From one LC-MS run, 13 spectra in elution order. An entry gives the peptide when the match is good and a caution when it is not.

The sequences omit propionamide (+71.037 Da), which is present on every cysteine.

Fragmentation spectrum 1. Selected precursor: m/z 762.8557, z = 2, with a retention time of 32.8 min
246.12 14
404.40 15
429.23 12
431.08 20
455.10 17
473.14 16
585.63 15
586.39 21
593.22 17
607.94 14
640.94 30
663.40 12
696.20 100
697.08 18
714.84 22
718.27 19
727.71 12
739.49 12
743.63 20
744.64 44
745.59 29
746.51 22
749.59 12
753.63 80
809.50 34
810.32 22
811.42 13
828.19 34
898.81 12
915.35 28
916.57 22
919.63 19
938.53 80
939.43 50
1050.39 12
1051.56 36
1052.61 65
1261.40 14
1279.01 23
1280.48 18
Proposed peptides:
- NETQIELSM[Oxidation]TDAR via the M+1 peak 0.99
Source protein: Phosphate propanoyltransferase (CPZ25_010690, A0A4P9CAN2) | Protein's organism: Eubacterium maltosivorans
Interpreted peaks:
246.12 14 y2
404.40 15 n/a
429.23 12 n/a
431.08 20 n/a
455.10 17 b4-18
473.14 16 b4
585.63 15 n/a
586.39 21 b5
593.22 17 n/a
607.94 14 n/a
640.94 30 y11^2+
663.40 12 n/a
696.20 100 y6
697.08 18 y6 isotope
714.84 22 n/a
718.27 19 n/a
727.71 12 n/a
739.49 12 n/a
743.63 20 n/a
744.64 44 n/a
745.59 29 n/a
746.51 22 n/a
749.59 12 n/a
753.63 80 parent-18^2+
809.50 34 y7
810.32 22 n/a
811.42 13 n/a
828.19 34 b7
898.81 12 n/a
915.35 28 b8
916.57 22 n/a
919.63 19 n/a
938.53 80 y8
939.43 50 y8 isotope
1050.39 12 n/a
1051.56 36 y9
1052.61 65 n/a
1261.40 14 b11-17
1279.01 23 n/a
1280.48 18 y11

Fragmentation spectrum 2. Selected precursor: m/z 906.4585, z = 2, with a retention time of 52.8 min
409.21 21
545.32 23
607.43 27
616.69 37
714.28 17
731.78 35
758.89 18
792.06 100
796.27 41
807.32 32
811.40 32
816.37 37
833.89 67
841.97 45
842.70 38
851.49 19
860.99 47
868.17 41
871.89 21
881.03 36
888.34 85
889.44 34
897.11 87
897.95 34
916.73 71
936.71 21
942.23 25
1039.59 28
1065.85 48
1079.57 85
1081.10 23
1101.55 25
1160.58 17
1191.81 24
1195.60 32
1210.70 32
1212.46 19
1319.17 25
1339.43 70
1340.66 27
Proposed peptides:
- KTIEEMYGKDAAEAVR via the M+1 peak 0.99
Source protein: Triosephosphate isomerase (tpiA, A0A4P9CB37) | Protein's organism: Eubacterium maltosivorans
Interpreted peaks:
409.21 21 n/a
545.32 23 y5
607.43 27 n/a
616.69 37 n/a
714.28 17 b6-18 or y7-17
731.78 35 n/a
758.89 18 n/a
792.06 100 n/a
796.27 41 n/a
807.32 32 n/a
811.40 32 n/a
816.37 37 n/a
833.89 67 n/a
841.97 45 y15^2+
842.70 38 n/a
851.49 19 n/a
860.99 47 n/a
868.17 41 n/a
871.89 21 n/a
881.03 36 n/a
888.34 85 n/a
889.44 34 n/a
897.11 87 parent-18^2+
897.95 34 n/a
916.73 71 y9
936.71 21 n/a
942.23 25 n/a
1039.59 28 n/a
1065.85 48 n/a
1079.57 85 y10
1081.10 23 n/a
1101.55 25 n/a
1160.58 17 n/a
1191.81 24 n/a
1195.60 32 b10
1210.70 32 y11
1212.46 19 n/a
1319.17 25 n/a
1339.43 70 y12
1340.66 27 n/a

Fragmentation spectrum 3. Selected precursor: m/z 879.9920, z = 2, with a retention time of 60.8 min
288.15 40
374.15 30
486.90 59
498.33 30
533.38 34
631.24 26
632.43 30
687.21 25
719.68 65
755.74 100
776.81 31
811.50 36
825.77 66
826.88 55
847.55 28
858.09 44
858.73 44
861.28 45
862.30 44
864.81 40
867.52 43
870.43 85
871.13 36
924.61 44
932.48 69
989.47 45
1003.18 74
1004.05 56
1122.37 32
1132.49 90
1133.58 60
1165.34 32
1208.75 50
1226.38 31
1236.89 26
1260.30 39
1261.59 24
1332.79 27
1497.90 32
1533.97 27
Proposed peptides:
- IVDVAKEANVSVATVSR via the M+1 peak 0.50
- IVDVAKEAN[Deamidated]VSVATVSR 0.40
Either deamidation, or the instrument picked a heavier isotope.
Source protein: LacI family transcriptional regulator (CPZ25_001705, A0A4V1GLK2) | Protein's organism: Eubacterium maltosivorans
Interpreted peaks (best match):
288.15 40 n/a
374.15 30 n/a
486.90 59 n/a
498.33 30 b5
533.38 34 y5
631.24 26 y12^2+
632.43 30 y6
687.21 25 n/a
719.68 65 n/a
755.74 100 n/a
776.81 31 n/a
811.50 36 n/a
825.77 66 n/a
826.88 55 n/a
847.55 28 n/a
858.09 44 n/a
858.73 44 n/a
861.28 45 n/a
862.30 44 n/a
864.81 40 n/a
867.52 43 n/a
870.43 85 parent-18^2+
871.13 36 n/a
924.61 44 n/a
932.48 69 y9
989.47 45 n/a
1003.18 74 n/a
1004.05 56 n/a
1122.37 32 n/a
1132.49 90 y11
1133.58 60 y11 isotope
1165.34 32 n/a
1208.75 50 n/a
1226.38 31 n/a
1236.89 26 n/a
1260.30 39 n/a
1261.59 24 n/a
1332.79 27 n/a
1497.90 32 n/a
1533.97 27 n/a

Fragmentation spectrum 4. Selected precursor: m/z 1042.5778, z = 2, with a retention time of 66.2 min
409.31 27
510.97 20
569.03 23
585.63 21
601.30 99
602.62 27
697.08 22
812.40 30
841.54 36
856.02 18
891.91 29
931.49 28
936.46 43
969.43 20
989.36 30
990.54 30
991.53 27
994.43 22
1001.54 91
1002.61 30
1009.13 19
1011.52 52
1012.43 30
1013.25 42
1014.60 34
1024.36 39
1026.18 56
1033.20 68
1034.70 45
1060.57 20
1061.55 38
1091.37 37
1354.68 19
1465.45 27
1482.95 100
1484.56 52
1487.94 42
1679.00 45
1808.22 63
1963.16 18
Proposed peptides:
- AVEVVVDELKANSKPVETR via the M+1 peak 0.75
Interpreted peaks:
409.31 27 n/a
510.97 20 n/a
569.03 23 n/a
585.63 21 n/a
601.30 99 y5
602.62 27 n/a
697.08 22 n/a
812.40 30 n/a
841.54 36 b8
856.02 18 n/a
891.91 29 n/a
931.49 28 n/a
936.46 43 n/a
969.43 20 n/a
989.36 30 n/a
990.54 30 n/a
991.53 27 n/a
994.43 22 n/a
1001.54 91 y9
1002.61 30 y9 isotope
1009.13 19 n/a
1011.52 52 n/a
1012.43 30 n/a
1013.25 42 n/a
1014.60 34 n/a
1024.36 39 n/a
1026.18 56 n/a
1033.20 68 parent-18^2+
1034.70 45 n/a
1060.57 20 n/a
1061.55 38 n/a
1091.37 37 n/a
1354.68 19 b13
1465.45 27 n/a
1482.95 100 b14
1484.56 52 n/a
1487.94 42 n/a
1679.00 45 b16
1808.22 63 b17
1963.16 18 n/a

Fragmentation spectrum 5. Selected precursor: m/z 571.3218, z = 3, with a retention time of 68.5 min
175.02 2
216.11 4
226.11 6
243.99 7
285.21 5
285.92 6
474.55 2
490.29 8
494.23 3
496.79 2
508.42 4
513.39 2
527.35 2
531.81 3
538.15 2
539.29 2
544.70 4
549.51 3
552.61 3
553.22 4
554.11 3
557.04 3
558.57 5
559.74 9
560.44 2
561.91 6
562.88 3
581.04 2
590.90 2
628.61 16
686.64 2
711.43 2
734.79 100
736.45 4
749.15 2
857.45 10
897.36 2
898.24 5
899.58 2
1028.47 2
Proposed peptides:
- NEPDPKFSLLPVAKR via the M+1 peak 0.75
Interpreted peaks:
175.02 2 y1
216.11 4 a2
226.11 6 b2-18
243.99 7 b2
285.21 5 y2-18
285.92 6 n/a
474.55 2 n/a
490.29 8 y13^3+
494.23 3 n/a
496.79 2 n/a
508.42 4 n/a
513.39 2 n/a
527.35 2 n/a
531.81 3 n/a
538.15 2 n/a
539.29 2 n/a
544.70 4 n/a
549.51 3 n/a
552.61 3 n/a
553.22 4 b5
554.11 3 n/a
557.04 3 n/a
558.57 5 n/a
559.74 9 n/a
560.44 2 n/a
561.91 6 n/a
562.88 3 n/a
581.04 2 n/a
590.90 2 n/a
628.61 16 y11^2+
686.64 2 n/a
711.43 2 n/a
734.79 100 y13^2+
736.45 4 n/a
749.15 2 n/a
857.45 10 n/a
897.36 2 n/a
898.24 5 n/a
899.58 2 n/a
1028.47 2 b9

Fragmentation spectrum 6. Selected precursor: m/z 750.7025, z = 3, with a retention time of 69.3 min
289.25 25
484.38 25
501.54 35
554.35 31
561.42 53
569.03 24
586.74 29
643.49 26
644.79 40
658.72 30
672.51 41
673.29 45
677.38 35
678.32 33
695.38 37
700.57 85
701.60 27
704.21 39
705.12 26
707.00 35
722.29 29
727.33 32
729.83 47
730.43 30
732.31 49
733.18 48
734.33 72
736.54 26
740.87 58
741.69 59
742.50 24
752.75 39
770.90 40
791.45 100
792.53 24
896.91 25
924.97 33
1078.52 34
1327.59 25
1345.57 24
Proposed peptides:
- LGAEVTCIEKDEVGGTCLNR via the M+1 peak 0.90
Source protein: Dihydrolipoyl dehydrogenase (lpdA, A0A4P9CBA1) | Protein's organism: Eubacterium maltosivorans
Interpreted peaks:
289.25 25 y2
484.38 25 n/a
501.54 35 n/a
554.35 31 n/a
561.42 53 n/a
569.03 24 n/a
586.74 29 n/a
643.49 26 n/a
644.79 40 n/a
658.72 30 n/a
672.51 41 n/a
673.29 45 n/a
677.38 35 y5
678.32 33 n/a
695.38 37 n/a
700.57 85 n/a
701.60 27 n/a
704.21 39 n/a
705.12 26 n/a
707.00 35 n/a
722.29 29 n/a
727.33 32 b7-18
729.83 47 b13^2+
730.43 30 n/a
732.31 49 n/a
733.18 48 n/a
734.33 72 y6
736.54 26 n/a
740.87 58 n/a
741.69 59 n/a
742.50 24 n/a
752.75 39 y13^2+
770.90 40 n/a
791.45 100 y7
792.53 24 y7 isotope
896.91 25 n/a
924.97 33 n/a
1078.52 34 n/a
1327.59 25 n/a
1345.57 24 n/a

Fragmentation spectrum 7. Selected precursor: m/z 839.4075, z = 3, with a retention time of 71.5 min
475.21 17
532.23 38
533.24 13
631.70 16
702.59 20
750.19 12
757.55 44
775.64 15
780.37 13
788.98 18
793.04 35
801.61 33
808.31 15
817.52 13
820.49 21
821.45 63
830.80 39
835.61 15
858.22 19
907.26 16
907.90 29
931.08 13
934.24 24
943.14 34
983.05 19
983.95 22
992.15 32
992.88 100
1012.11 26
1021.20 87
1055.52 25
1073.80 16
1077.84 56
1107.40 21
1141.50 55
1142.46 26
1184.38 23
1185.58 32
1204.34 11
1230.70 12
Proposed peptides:
- SSDVAVCGHDAAELSGSGVAVGLQSK via the M+1 peak 0.90
Source protein: Propanediol dehydratase medium subunit PduD (pduD, A0A4P9C8G2) | Protein's organism: Eubacterium maltosivorans
Interpreted peaks:
475.21 17 y4
532.23 38 y5
533.24 13 y5 isotope
631.70 16 n/a
702.59 20 n/a
750.19 12 n/a
757.55 44 b15^2+
775.64 15 n/a
780.37 13 n/a
788.98 18 n/a
793.04 35 n/a
801.61 33 y8
808.31 15 n/a
817.52 13 n/a
820.49 21 b17-18^2+
821.45 63 n/a
830.80 39 n/a
835.61 15 n/a
858.22 19 b18^2+ or y9
907.26 16 n/a
907.90 29 b19^2+
931.08 13 n/a
934.24 24 n/a
943.14 34 b20^2+
983.05 19 n/a
983.95 22 n/a
992.15 32 n/a
992.88 100 b21^2+
1012.11 26 b22-18^2+
1021.20 87 b22^2+
1055.52 25 n/a
1073.80 16 n/a
1077.84 56 b23^2+
1107.40 21 n/a
1141.50 55 b24^2+
1142.46 26 n/a
1184.38 23 b12
1185.58 32 n/a
1204.34 11 n/a
1230.70 12 n/a

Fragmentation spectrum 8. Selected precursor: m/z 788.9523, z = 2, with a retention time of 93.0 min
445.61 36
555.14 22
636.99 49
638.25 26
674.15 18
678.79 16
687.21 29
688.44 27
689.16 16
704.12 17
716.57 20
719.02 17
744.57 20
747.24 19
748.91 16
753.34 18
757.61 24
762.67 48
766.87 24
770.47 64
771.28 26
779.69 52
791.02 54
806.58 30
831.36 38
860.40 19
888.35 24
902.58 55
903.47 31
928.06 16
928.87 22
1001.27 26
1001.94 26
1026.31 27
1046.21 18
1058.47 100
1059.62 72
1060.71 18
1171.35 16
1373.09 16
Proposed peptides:
- TTTTIGVADALSKLGK via the M+1 peak 0.99
Source protein: Formate--tetrahydrofolate ligase (fhs, A0A4P9C900) | Protein's organism: Eubacterium maltosivorans
Interpreted peaks:
445.61 36 n/a
555.14 22 n/a
636.99 49 y13^2+
638.25 26 n/a
674.15 18 b7
678.79 16 n/a
687.21 29 n/a
688.44 27 n/a
689.16 16 n/a
704.12 17 n/a
716.57 20 y7
719.02 17 n/a
744.57 20 n/a
747.24 19 n/a
748.91 16 n/a
753.34 18 n/a
757.61 24 n/a
762.67 48 n/a
766.87 24 n/a
770.47 64 n/a
771.28 26 n/a
779.69 52 parent-18^2+
791.02 54 n/a
806.58 30 n/a
831.36 38 y8
860.40 19 b9
888.35 24 n/a
902.58 55 y9
903.47 31 y9 isotope
928.06 16 n/a
928.87 22 n/a
1001.27 26 n/a
1001.94 26 n/a
1026.31 27 n/a
1046.21 18 n/a
1058.47 100 y11
1059.62 72 y11 isotope
1060.71 18 n/a
1171.35 16 n/a
1373.09 16 n/a

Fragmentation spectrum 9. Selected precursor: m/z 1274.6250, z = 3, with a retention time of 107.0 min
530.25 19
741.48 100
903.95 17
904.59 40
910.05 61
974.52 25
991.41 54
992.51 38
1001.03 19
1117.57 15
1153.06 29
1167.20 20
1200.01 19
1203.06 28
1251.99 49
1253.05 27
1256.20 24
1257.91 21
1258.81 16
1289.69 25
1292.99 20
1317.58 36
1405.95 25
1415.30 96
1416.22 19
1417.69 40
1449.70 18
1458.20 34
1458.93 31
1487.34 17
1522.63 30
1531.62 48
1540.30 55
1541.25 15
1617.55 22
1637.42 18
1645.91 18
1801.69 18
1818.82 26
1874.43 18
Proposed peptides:
- VLDDLGYKNVTVVAEQEQPDGNFPTVSYPNPEER via the M+2 peak 0.90
Source protein: Phosphoglucomutase (CPZ25_010905, A0A4P9C8Q9) | Protein's organism: Eubacterium maltosivorans
Interpreted peaks:
530.25 19 y4
741.48 100 y6
903.95 17 n/a
904.59 40 y7 or b8
910.05 61 y16^2+
974.52 25 n/a
991.41 54 y8
992.51 38 y8 isotope
1001.03 19 n/a
1117.57 15 b10
1153.06 29 n/a
1167.20 20 y20^2+
1200.01 19 n/a
1203.06 28 n/a
1251.99 49 y22^2+
1253.05 27 n/a
1256.20 24 n/a
1257.91 21 b23-18^2+
1258.81 16 n/a
1289.69 25 a12
1292.99 20 y23-18^2+ or y23-17^2+
1317.58 36 b12
1405.95 25 n/a
1415.30 96 b26^2+
1416.22 19 n/a
1417.69 40 y12-18
1449.70 18 y26-18^2+ or b27-18^2+
1458.20 34 n/a
1458.93 31 y26^2+ or b27^2+
1487.34 17 n/a
1522.63 30 y27^2+
1531.62 48 n/a
1540.30 55 b28^2+
1541.25 15 n/a
1617.55 22 n/a
1637.42 18 n/a
1645.91 18 b30^2+
1801.69 18 n/a
1818.82 26 y16
1874.43 18 n/a

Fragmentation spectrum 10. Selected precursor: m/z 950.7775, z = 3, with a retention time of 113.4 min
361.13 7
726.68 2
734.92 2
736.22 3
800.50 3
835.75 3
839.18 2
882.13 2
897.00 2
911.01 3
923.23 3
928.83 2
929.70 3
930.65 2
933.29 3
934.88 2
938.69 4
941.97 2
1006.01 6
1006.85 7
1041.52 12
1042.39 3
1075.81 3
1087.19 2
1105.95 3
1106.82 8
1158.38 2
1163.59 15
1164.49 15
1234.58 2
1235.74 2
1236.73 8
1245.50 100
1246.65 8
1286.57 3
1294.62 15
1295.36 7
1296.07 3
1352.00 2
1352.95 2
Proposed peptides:
- M[Oxidation]NVYDEANNLAQALKESNEYQNFK via the M+1 peak 0.98
Source protein: UPF0342 protein CPZ25_008915 (CPZ25_008915, A0A4P9C9M3) | Protein's organism: Eubacterium maltosivorans
Interpreted peaks:
361.13 7 b3
726.68 2 n/a
734.92 2 n/a
736.22 3 n/a
800.50 3 n/a
835.75 3 y14^2+
839.18 2 b7
882.13 2 n/a
897.00 2 n/a
911.01 3 b16^2+
923.23 3 n/a
928.83 2 n/a
929.70 3 n/a
930.65 2 n/a
933.29 3 n/a
934.88 2 n/a
938.69 4 n/a
941.97 2 n/a
1006.01 6 y17^2+
1006.85 7 n/a
1041.52 12 y18^2+
1042.39 3 n/a
1075.81 3 n/a
1087.19 2 n/a
1105.95 3 y19^2+
1106.82 8 n/a
1158.38 2 y9
1163.59 15 y20^2+
1164.49 15 n/a
1234.58 2 n/a
1235.74 2 n/a
1236.73 8 n/a
1245.50 100 y21^2+
1246.65 8 n/a
1286.57 3 y10
1294.62 15 y22^2+
1295.36 7 n/a
1296.07 3 n/a
1352.00 2 n/a
1352.95 2 n/a

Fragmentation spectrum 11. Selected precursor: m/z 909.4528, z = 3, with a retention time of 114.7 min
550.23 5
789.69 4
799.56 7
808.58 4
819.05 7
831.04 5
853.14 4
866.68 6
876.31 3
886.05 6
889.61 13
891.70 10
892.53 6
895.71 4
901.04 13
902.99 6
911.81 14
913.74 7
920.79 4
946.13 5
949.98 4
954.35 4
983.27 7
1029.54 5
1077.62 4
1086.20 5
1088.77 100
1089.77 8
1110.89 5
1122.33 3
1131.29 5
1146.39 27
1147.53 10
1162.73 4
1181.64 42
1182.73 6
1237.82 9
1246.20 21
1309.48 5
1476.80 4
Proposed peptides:
- AYEADPTSIFGGIIASNREIDADTAK via the M+1 peak 0.90
Source protein: Bifunctional purine biosynthesis protein PurH (purH, A0A4P9C793) | Protein's organism: Eubacterium maltosivorans
Interpreted peaks:
550.23 5 b5
789.69 4 n/a
799.56 7 n/a
808.58 4 n/a
819.05 7 n/a
831.04 5 n/a
853.14 4 n/a
866.68 6 n/a
876.31 3 n/a
886.05 6 n/a
889.61 13 y17^2+
891.70 10 n/a
892.53 6 n/a
895.71 4 n/a
901.04 13 n/a
902.99 6 n/a
911.81 14 n/a
913.74 7 n/a
920.79 4 n/a
946.13 5 y18^2+
949.98 4 n/a
954.35 4 n/a
983.27 7 n/a
1029.54 5 n/a
1077.62 4 b10-18
1086.20 5 n/a
1088.77 100 y21^2+
1089.77 8 n/a
1110.89 5 n/a
1122.33 3 n/a
1131.29 5 n/a
1146.39 27 y22^2+ or b22^2+
1147.53 10 n/a
1162.73 4 n/a
1181.64 42 y23^2+
1182.73 6 n/a
1237.82 9 n/a
1246.20 21 n/a
1309.48 5 n/a
1476.80 4 n/a

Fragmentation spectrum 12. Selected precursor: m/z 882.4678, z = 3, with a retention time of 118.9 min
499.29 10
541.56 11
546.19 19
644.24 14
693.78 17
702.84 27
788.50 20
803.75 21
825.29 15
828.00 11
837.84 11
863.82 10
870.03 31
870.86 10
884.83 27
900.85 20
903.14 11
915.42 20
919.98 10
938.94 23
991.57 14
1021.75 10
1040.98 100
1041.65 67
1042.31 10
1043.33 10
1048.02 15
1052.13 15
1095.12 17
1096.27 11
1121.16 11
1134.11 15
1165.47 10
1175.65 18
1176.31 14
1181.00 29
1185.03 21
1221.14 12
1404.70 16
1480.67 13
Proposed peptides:
- M[Oxidation]ETSVPGVYAIGDIVATAQLAHVASK via the M+1 peak 0.90
Source protein: Dihydrolipoyl dehydrogenase (lpdA, A0A4P9CBA1) | Protein's organism: Eubacterium maltosivorans
Interpreted peaks:
499.29 10 n/a
541.56 11 n/a
546.19 19 b5-18
644.24 14 n/a
693.78 17 n/a
702.84 27 n/a
788.50 20 y16-18^2+
803.75 21 n/a
825.29 15 n/a
828.00 11 n/a
837.84 11 n/a
863.82 10 n/a
870.03 31 n/a
870.86 10 n/a
884.83 27 n/a
900.85 20 n/a
903.14 11 n/a
915.42 20 n/a
919.98 10 n/a
938.94 23 n/a
991.57 14 n/a
1021.75 10 n/a
1040.98 100 y21^2+
1041.65 67 n/a
1042.31 10 n/a
1043.33 10 n/a
1048.02 15 n/a
1052.13 15 n/a
1095.12 17 n/a
1096.27 11 n/a
1121.16 11 b22^2+
1134.11 15 y23^2+
1165.47 10 n/a
1175.65 18 y24-18^2+
1176.31 14 n/a
1181.00 29 n/a
1185.03 21 y24^2+
1221.14 12 n/a
1404.70 16 n/a
1480.67 13 y15

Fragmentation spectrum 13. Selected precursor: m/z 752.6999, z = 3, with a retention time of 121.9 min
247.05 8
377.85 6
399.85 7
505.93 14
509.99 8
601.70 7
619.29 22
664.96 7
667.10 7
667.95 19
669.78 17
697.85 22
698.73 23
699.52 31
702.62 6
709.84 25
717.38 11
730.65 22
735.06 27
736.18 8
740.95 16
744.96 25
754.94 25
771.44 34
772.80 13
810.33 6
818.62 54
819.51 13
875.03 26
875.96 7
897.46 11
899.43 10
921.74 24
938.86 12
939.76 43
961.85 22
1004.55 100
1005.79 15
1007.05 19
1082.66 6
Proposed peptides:
- DMMGAIFATDALLGN[Deamidated]DRLCR via the M+1 peak 0.50
- DMMGAIFATDALLGNDRLCR via the M+2 peak 0.40
Either deamidation, or the instrument picked a heavier isotope.
Source protein: Methyltetrahydrofolate cobalamin methyltransferase (CPZ25_011950, A0A4P9C8U9) | Protein's organism: Eubacterium maltosivorans
Interpreted peaks (best match):
247.05 8 b2
377.85 6 n/a
399.85 7 n/a
505.93 14 n/a
509.99 8 y8^2+
601.70 7 n/a
619.29 22 b6 or b12^2+
664.96 7 n/a
667.10 7 b13-18^2+
667.95 19 n/a
669.78 17 n/a
697.85 22 n/a
698.73 23 n/a
699.52 31 n/a
702.62 6 n/a
709.84 25 y12^2+
717.38 11 n/a
730.65 22 n/a
735.06 27 n/a
736.18 8 n/a
740.95 16 n/a
744.96 25 n/a
754.94 25 n/a
771.44 34 n/a
772.80 13 n/a
810.33 6 n/a
818.62 54 n/a
819.51 13 n/a
875.03 26 n/a
875.96 7 n/a
897.46 11 b17^2+
899.43 10 n/a
921.74 24 n/a
938.86 12 n/a
939.76 43 y17^2+
961.85 22 n/a
1004.55 100 y18^2+
1005.79 15 n/a
1007.05 19 n/a
1082.66 6 n/a

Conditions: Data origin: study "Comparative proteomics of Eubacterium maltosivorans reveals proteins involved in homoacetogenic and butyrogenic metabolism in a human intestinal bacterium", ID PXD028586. The material is from Eubacterium maltosivorans. The proteins were cleaved with trypsin. MS2 spectra: CID, acquired on LTQ Orbitrap. Fragment m/z values are accurate only to about 0.5.